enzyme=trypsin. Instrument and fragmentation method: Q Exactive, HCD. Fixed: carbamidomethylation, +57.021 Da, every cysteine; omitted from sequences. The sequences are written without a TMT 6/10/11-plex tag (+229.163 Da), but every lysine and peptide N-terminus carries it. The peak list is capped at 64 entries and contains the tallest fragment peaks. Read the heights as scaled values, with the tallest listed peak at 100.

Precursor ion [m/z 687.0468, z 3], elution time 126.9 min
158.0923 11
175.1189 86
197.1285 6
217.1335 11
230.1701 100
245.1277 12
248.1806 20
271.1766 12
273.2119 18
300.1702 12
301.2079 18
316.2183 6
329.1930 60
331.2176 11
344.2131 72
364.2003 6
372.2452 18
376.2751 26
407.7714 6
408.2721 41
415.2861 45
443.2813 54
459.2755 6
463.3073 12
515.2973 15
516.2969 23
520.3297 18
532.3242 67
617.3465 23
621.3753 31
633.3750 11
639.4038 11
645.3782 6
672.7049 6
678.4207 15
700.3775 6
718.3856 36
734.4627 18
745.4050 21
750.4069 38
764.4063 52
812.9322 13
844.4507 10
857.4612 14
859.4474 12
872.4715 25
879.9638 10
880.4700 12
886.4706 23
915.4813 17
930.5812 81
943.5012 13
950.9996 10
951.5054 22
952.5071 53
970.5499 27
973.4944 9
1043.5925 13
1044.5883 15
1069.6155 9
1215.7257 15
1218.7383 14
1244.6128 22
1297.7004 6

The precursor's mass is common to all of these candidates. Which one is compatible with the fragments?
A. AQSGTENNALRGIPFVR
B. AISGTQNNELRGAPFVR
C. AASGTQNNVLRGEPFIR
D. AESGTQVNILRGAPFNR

Answer: C

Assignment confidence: 99%
Identified fragments: 158.09 [y1-NH3]; 175.12 [y1]; 230.17 [tag ion]; 271.18 [y2-NH3]; 273.21 [a1]; 301.21 [b1]; 372.25 [b2]; 459.28 [b3]; 515.30 [y4-NH3]; 516.30 [b4]; 532.32 [y4]; 617.35 [b5]; 700.38 [y6-H2O]; 718.39 [y6]; 745.41 [b6]; 764.41 [b13++]; 812.93 [b14++]; 844.45 [y15++]; 857.46 [y7-NH3]; 859.45 [b7]; 879.96 [y16++]; 880.47 [y16++ M+1]; 886.47 [b15++]; 970.55 [y8-NH3]; 973.49 [b8]; 1069.62 [y9-NH3]; 1297.70 [y11-NH3]
Likely interfering peptide: NVPVITGSK, 2+, precursor 686.93. Ions: 376.28 [y1]; 443.28 [b2]; 463.31 [y2]; 520.33 [y3]; 621.38 [y4]; 639.40 [b4]; 734.46 [y5]; 930.58 [y7]